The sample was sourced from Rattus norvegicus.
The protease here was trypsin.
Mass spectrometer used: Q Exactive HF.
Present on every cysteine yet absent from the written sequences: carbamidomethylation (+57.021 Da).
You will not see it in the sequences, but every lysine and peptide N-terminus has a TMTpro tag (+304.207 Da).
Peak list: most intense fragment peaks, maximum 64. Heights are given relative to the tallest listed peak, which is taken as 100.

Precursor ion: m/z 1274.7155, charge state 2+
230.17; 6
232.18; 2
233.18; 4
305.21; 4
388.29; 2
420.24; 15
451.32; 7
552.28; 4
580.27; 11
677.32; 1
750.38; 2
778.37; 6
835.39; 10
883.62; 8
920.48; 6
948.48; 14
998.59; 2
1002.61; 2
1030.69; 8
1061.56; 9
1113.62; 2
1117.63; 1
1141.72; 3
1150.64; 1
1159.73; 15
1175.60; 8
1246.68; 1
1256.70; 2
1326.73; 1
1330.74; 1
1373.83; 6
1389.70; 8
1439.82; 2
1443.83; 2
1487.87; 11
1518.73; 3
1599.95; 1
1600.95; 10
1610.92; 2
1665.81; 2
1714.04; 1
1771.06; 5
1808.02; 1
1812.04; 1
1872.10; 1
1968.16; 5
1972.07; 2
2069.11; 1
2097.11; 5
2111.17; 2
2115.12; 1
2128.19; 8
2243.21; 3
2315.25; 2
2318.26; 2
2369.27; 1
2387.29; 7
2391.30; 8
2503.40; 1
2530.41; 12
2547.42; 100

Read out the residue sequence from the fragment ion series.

Neutral precursor mass: 2547.416 Da, from m/z 1274.7155 at charge 2+.

Here is the y series, read from the C-terminus and starting from water plus a proton (19.018):
y1 451.32: +432.30 = K(+304.21)
y2 883.62: +432.30 = K(+304.21)
y3 1030.69: +147.07 = F
y4 1159.73: +129.04 = E
y6 1373.83: +214.10 = possibly D + V (order not shown)
y7 1487.87: +114.04 = N
y8 1600.95: +113.08 = L/I
y9 1714.04: +113.09 = L/I
y10 1771.06: +57.02 = G
y11 1872.10: +101.04 = T
From the final y ion to the whole peptide (MH+): 676.32 = an unresolved gap

Stepping through the b ions from the N-terminus, beginning from a proton (1.007):
b1 420.24: +419.23 = D with the terminal +304.21
b2 580.27: +160.03 = C(+57.02)
b3 677.32: +97.05 = P
b4 778.37: +101.05 = T
b5 835.39: +57.02 = G
b6 948.48: +113.09 = L/I
b7 1061.56: +113.08 = L/I
b8 1175.60: +114.04 = N
b10 1389.70: +214.10 = possibly D + V (order not shown)
b11 1518.73: +129.03 = E
b12 1665.81: +147.08 = F
Whole peptide (MH+, less water) minus the last b ion: 864.60 = possibly K(+304.21) + K(+304.21)

Result: DCPTGLLN[214.10]EFKK, incomplete where a mass is shown. Each L may be isoleucine.

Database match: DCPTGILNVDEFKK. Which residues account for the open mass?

214.10 Da is VD, whose residues add up to 214.095.
Total: 2547.419 Da calculated, 2547.416 Da from the precursor.

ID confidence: very strong, 99%
Interpreted peaks: 420.24 = b1; 1159.73 = y4; 948.48 = b6; 1487.87 = y7; 580.27 = b2; 1600.95 = y8; 835.39 = b5; 1061.56 = b7; 1030.69 = y3; 1175.60 = b8; 1389.70 = b10; 883.62 = y2; 451.32 = y1; 920.48 = a6; 778.37 = b4; 1373.83 = y6; 1771.06 = y10; 552.28 = a2; 305.21 = tag ion; 1518.73 = b11; 1141.72 = y4-H2O; 1665.81 = b12; 2111.17 = y13-H2O; 750.38 = a4; 1872.10 = y11; 1714.04 = y9; 677.32 = b3